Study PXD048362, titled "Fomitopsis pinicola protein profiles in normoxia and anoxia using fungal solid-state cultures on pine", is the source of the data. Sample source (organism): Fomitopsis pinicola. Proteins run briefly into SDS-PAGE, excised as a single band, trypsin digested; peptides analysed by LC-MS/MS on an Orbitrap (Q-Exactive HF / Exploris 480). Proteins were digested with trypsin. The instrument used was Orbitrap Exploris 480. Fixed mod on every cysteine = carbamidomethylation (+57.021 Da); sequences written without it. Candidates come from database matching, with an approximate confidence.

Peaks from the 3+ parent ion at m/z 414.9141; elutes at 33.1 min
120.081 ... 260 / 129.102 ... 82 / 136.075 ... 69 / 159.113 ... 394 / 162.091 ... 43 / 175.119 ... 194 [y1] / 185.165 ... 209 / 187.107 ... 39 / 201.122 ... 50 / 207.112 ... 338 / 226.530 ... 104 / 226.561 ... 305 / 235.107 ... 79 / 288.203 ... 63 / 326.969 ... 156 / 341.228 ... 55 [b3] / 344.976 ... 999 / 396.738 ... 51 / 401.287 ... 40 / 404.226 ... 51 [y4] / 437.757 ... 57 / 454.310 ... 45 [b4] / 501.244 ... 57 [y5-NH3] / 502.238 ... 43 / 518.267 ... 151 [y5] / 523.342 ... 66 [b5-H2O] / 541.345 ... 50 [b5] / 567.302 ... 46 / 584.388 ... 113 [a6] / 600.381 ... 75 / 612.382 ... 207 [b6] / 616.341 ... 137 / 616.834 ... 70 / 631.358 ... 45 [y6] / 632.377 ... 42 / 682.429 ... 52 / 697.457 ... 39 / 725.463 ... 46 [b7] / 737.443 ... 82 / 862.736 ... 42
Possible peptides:
* RLALSALNSAAR - confident
Modified residues: none | Chemical formula: C52H95N19O16 | Monoisotopic mass: 1241.7204 Da | Mass error: +0.0 ppm | Matched intensity: 21% | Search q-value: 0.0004 | Residues whose order the peaks leave open: R1-A3, S9-A11